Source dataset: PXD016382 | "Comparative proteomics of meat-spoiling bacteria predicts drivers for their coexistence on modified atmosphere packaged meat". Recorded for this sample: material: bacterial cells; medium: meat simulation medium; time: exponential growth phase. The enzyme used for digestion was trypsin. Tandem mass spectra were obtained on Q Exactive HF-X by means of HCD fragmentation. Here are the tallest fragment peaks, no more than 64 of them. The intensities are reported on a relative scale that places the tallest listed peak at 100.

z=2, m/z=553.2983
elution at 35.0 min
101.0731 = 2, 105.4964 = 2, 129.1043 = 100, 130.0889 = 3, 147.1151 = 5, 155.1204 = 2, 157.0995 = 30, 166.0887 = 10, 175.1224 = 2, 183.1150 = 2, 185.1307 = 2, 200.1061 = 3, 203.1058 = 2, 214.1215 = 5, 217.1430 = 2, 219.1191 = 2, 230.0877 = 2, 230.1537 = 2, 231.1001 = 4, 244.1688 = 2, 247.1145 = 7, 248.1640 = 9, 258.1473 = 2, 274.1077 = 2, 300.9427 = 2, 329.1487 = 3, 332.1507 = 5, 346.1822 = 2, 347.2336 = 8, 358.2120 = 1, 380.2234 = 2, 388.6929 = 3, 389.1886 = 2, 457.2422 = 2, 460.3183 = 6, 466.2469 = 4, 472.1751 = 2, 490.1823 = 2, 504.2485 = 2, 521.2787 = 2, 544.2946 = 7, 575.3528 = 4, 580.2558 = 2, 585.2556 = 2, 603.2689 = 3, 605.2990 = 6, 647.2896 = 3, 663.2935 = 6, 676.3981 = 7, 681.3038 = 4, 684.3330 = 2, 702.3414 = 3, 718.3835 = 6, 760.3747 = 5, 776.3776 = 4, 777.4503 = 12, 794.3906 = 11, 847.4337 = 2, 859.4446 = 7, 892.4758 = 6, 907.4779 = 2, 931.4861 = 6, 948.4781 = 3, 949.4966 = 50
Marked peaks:
| m/z | ion |
|---|---|
| 147.12 | y1 +K |
| 248.16 | y2 +T |
| 347.23 | y3 +V |
| 460.32 | y4 +I |
| 575.35 | y5 +D |
| 676.40 | y6 +T |
| 777.45 | y7 +T |
| 892.48 | y8 +D |
| 949.50 | y9 +G |
| 157.10 | b2 +GV |
| 214.12 | b3 +G |
| 329.15 | b4 +D |
| 130.09 | y1-NH3 |
| 230.15 | y2-H2O |
| 380.22 | y7-H2O++ |
| 931.49 | y9-H2O |
| 466.25 | y9-H2O++ |
| 129.10 | a2 |
| 544.29 | parent-H2O++ |
| 203.11 | TT internal |
| 274.11 | GDT internal |
Proposed sequence: GVGDTTDIVTK (confident)
Calculated monoisotopic mass: 1104.5663 Da; Mass error: +14.3 ppm; Share of listed intensity explained: 66%; Source protein: Histidine--tRNA ligase (hisS, A0A1D2L7L8); Precursor neutral mass: 1104.582 Da
Likely also present: VM[+15.9949]VIC[+57.0215]ENPK (2+, m/z 553.28): y2 244.17, b2 247.11, b3 346.18, y3 358.21, y5 647.29, y6 760.37, y7 859.44